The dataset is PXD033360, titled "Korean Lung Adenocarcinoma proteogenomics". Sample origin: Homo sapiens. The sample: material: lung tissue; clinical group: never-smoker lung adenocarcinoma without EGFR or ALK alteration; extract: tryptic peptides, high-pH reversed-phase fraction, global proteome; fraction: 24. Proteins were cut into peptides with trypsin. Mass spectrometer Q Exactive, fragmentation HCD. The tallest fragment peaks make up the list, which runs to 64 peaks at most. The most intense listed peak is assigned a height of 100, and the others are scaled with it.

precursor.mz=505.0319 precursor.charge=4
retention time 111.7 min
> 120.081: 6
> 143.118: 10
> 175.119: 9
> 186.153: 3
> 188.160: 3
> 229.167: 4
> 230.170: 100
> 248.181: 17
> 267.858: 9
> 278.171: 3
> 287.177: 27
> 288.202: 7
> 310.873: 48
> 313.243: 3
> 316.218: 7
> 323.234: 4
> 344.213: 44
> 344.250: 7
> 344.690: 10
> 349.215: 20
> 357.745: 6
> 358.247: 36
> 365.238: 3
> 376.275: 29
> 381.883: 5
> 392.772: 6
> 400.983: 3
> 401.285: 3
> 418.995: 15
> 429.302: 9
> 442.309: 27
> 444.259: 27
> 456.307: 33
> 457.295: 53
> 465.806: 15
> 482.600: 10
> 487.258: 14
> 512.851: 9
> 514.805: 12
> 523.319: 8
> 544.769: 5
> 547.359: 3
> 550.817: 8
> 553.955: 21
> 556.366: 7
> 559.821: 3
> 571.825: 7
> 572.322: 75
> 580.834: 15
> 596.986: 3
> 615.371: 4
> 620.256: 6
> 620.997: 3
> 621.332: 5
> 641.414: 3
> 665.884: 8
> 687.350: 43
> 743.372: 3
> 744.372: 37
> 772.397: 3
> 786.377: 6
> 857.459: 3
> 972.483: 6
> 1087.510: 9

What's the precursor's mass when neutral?
2016.098 Da, the result of (m/z minus 1.00728) times 4.

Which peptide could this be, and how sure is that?
1. [+229.1629]-NLDDGIDDERLRK[+229.1629] (very high)

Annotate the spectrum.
{"tag ion": 230.170, "y4³⁺": 267.858, "y5³⁺": 310.873, "a1": 316.218, "y3²⁺": 323.234, "b1": 344.213, "y6³⁺": 349.215, "y1": 376.275, "y4-NH3²⁺": 392.772, "y4²⁺": 401.285, "a2": 429.302, "y9³⁺": 444.259, "b2": 457.295, "y5²⁺": 465.806, "y10³⁺": 482.600, "y6-NH3²⁺": 514.805, "y6²⁺": 523.319, "y7-H2O²⁺": 571.825, "b3": 572.322, "y7²⁺": 580.834, "y9²⁺": 665.884, "b4": 687.350, "b11²⁺": 743.372, "b5": 744.372, "y11-NH3²⁺": 772.397, "b6": 857.459, "b7": 972.483, "b8": 1087.510}

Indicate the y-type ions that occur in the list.
y1, y3, y4, y5, y6, y7, y9 and y10.

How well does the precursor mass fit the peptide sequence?
Expected m/z 505.0324; deviation -1.0 ppm.

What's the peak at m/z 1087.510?
m/z 1087.510 corresponds to b8, i.e. the first 8 residues (NLDDGIDD), charge 1+.